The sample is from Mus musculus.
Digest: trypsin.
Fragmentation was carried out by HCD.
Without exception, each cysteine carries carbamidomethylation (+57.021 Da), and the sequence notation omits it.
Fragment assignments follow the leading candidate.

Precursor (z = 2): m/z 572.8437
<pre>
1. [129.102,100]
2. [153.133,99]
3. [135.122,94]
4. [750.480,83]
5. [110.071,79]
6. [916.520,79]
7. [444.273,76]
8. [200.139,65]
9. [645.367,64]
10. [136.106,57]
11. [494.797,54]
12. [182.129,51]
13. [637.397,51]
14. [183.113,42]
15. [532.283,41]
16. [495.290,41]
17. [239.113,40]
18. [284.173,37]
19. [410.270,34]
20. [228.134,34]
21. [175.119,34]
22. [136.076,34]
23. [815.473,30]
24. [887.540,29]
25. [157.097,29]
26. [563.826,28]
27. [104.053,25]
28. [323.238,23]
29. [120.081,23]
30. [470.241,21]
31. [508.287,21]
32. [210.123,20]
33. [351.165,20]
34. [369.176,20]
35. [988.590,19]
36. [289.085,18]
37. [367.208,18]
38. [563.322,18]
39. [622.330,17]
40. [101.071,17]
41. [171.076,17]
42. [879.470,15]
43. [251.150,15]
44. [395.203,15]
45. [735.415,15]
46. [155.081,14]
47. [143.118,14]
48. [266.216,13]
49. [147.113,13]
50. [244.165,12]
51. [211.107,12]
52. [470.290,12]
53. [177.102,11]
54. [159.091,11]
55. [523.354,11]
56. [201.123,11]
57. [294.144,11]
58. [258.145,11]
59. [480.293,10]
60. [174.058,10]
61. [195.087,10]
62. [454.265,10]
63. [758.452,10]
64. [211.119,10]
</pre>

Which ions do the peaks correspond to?
imm. H 110.071; a(2) 129.102; y(1)-H2O 135.122; y(1)-NH3 136.106; y(1) 153.133; b(2) 157.097; internal-VT-H2O 183.113; internal-LN-CO 200.139; internal-VT 201.123; internal-TH-CO 211.119; internal-LN 228.134; internal-TH 239.113; internal-HL 251.150; b(3) 258.145; y(2) 266.216; y(3) 323.238; a(4) 367.208; b(4) 395.203; y(4) 410.270; y(8) 2+ 444.273; a(5) 480.293; y(9) 2+ 494.797; y(9) 2+ 13C 495.290; b(5) 508.287; y(5) 523.354; b(6) 622.330; y(6) 637.397; b(7) 735.415; y(7) 750.480; b(9) 879.470; y(8) 887.540; y(9) 988.590

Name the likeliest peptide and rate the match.
#1 GVTHLNISGLK(+6) (confident, 99%)

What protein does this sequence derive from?
Prolow-density lipoprotein receptor-related protein 1 (Lrp1, Q91ZX7), residues 3949 to 3959.

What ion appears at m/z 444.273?
mz=444.273; ion=y(8) 2+; description=the last 8 residues (HLNISGLK), charge 2+

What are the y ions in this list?
y1, y2, y3, y4, y5, y6, y7, y8 and y9.

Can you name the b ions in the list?
b2, b3, b4, b5, b6, b7 and b9.